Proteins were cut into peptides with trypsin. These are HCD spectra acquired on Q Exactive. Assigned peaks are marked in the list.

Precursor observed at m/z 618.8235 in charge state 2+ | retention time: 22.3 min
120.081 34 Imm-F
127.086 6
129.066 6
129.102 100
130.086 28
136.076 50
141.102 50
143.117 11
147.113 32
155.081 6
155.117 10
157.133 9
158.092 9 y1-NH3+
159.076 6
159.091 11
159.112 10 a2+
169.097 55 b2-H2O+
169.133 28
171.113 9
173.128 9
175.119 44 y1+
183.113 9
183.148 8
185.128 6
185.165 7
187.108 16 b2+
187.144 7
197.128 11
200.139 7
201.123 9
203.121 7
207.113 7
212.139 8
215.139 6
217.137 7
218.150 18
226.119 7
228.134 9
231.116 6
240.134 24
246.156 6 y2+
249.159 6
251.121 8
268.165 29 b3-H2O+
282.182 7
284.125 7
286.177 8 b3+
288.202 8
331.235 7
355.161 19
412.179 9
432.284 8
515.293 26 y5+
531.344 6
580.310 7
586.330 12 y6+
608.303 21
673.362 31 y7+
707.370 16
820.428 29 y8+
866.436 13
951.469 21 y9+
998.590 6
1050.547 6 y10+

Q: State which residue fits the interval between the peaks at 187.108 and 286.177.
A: The gap is 99.069, which matches valine (V), residue mass 99.068.

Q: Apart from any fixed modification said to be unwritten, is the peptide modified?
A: Nope.

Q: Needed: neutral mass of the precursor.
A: M = (m/z − 1.00728) × 2 = 1235.632 Da.

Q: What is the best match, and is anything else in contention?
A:
  VSVMFSAPTAAR, probability 99%

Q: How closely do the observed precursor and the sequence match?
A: Expected m/z 618.8239; deviation -0.6 ppm.